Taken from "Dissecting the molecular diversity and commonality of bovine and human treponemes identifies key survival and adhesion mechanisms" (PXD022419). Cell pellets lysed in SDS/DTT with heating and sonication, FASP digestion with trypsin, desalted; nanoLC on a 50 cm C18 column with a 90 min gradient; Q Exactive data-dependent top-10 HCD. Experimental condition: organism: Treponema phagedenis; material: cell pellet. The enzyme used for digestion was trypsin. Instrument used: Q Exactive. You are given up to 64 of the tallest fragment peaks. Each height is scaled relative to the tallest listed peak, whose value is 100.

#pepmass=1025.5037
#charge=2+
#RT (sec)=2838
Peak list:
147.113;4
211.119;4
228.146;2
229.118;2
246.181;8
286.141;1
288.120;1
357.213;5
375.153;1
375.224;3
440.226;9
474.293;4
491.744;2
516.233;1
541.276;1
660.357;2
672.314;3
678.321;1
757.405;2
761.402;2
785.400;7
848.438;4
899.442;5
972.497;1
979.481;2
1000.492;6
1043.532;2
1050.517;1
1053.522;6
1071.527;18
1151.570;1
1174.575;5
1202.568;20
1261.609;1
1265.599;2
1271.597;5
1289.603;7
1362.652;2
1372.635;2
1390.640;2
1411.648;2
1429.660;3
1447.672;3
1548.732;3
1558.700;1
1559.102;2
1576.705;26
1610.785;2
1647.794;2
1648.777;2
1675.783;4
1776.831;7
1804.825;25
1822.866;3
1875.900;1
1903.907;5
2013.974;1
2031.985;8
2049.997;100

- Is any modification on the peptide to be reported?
  Negative.

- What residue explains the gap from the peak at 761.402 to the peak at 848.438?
  The gap equals 87.036 and corresponds to serine (S), which has a residue mass of 87.032.

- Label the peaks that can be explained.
  m/z 147.113: y1
m/z 211.119: b2-NH3
m/z 228.146: b2
m/z 229.118: internal EV
m/z 246.181: y2
m/z 286.141: internal GEV
m/z 288.120: internal TGE
m/z 357.213: y3-H2O
m/z 375.153: internal STGE
m/z 375.224: y3
m/z 440.226: b4
m/z 474.293: y4
m/z 491.744: b9-H2O++
m/z 541.276: b5
m/z 660.357: y6
m/z 672.314: b6
m/z 757.405: a7
m/z 761.402: y7
m/z 785.400: b7
m/z 848.438: y8
m/z 899.442: b8
m/z 972.497: a9
m/z 979.481: y9
m/z 1000.492: b9
m/z 1043.532: a10
m/z 1050.517: y10
m/z 1053.522: b10-H2O
m/z 1071.527: b10
m/z 1151.570: y11
m/z 1174.575: a11
m/z 1202.568: b11
m/z 1261.609: a12
m/z 1265.599: y12
m/z 1271.597: b12-H2O
m/z 1289.603: b12
m/z 1362.652: a13
m/z 1372.635: b13-H2O
m/z 1390.640: b13
m/z 1429.660: b14-H2O
m/z 1447.672: b14
m/z 1558.700: b15-H2O
m/z 1576.705: b15
m/z 1610.785: y15
m/z 1647.794: a16
m/z 1675.783: b16
m/z 1776.831: a17
m/z 1804.825: b17
m/z 1822.866: y17
m/z 1875.900: a18
m/z 1903.907: b18
m/z 2049.997: parent

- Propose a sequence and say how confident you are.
  1. ARPDTMINTAMSTGEVEVK	99%

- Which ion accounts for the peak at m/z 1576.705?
  The peak at m/z 1576.705 is b15: the first 15 residues (ARPDTMINTAMSTGE), charge 1+.